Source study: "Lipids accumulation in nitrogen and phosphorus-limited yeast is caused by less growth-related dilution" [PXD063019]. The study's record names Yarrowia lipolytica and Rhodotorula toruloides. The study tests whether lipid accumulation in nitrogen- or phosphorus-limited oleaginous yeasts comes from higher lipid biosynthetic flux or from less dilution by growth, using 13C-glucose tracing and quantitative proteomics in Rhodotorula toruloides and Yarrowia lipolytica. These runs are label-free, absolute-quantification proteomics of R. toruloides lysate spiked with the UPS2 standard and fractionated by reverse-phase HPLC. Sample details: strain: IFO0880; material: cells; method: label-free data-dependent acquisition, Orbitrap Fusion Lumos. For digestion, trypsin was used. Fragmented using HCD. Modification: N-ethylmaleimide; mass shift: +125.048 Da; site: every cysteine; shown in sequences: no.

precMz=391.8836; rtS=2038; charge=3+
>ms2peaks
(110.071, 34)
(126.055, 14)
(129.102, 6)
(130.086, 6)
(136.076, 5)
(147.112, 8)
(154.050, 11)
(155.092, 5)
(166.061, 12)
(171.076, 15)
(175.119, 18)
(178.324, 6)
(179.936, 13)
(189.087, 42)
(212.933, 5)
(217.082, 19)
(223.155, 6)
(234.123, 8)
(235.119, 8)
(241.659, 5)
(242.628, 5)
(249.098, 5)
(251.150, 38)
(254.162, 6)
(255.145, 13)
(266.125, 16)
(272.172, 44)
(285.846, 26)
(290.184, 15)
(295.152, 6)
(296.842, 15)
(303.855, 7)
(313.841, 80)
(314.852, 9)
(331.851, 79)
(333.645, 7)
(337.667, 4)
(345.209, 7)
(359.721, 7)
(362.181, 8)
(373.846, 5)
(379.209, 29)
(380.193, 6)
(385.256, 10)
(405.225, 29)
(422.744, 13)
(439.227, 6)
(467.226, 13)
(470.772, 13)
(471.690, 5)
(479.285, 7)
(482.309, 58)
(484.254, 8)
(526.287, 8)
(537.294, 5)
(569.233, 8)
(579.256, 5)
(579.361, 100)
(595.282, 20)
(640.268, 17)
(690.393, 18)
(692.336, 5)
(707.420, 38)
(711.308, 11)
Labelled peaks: y1 +R (175.119); y2 +P (272.172); y3 +L (385.256); y4 +P (482.309); y4^2 (241.659); y5 +P (579.361); y5^2 (290.184); y6 +Q (707.420); y7^2 +H (422.744); y8^2 +I (479.285); b2 +SE (217.082); b4 +IH (467.226); b5 +Q (595.282); b6 +P (692.336); y2-H2O (254.162); y2-NH3 (255.145); y6-NH3 (690.393); y8-NH3^2 (470.772); b6-H2O^2 (337.667); a2 (189.087); a4 (439.227); internal-IH-CO (223.155); internal-IH (251.150); internal-HQ (266.125); internal-EIH-H2O (362.181); internal-IHQ (379.209); internal-EIH (380.193); immonium H (110.071)
Plausible peptides: {"SEIHQPPLPR": "confident"}
Modifications: none
Chemical formula: C52H84N16O15
Theoretical neutral mass: 1172.6302 Da
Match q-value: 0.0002
Protein match: Large ribosomal subunit protein uL29m (FGENESH: predicted gene_14.229, A0A0K3CPB7)
Residues the ladder does not order: S1-E2